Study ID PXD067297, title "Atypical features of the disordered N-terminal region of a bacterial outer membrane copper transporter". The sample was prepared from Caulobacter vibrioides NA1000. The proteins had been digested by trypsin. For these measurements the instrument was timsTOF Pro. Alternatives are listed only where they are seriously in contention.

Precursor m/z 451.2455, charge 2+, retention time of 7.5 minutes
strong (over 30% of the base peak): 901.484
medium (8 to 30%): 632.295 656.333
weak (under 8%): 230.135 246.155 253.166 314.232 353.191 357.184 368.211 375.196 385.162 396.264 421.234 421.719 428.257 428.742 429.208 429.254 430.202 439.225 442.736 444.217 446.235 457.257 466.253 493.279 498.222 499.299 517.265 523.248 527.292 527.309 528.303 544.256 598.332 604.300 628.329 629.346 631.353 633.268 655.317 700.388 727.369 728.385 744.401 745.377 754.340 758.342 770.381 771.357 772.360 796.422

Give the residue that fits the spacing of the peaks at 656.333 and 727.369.
The spacing comes out at 71.036. That corresponds to alanine (A), residue mass 71.037.

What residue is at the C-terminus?
Arginine, R.

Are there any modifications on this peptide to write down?
No modification to report.

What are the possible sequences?
#1 LRDAAEAR | 0.99

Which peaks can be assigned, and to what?
246.155 is y2, 253.166 is b2-NH3, 357.184 is y3-H2O, 375.196 is y3, 429.208 is y4-NH3, 439.225 is b4-NH3, 442.736 is p-NH3++, 446.235 is y4, 499.299 is a5, 517.265 is y5, 527.292 is b5, 632.295 is y6, 656.333 is b6, 727.369 is b7, 770.381 is y7-H2O, 771.357 is y7-NH3, 901.484 is p

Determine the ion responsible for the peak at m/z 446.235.
The signal at m/z 446.235 is annotated y4: the last 4 residues (AEAR), charge 1+.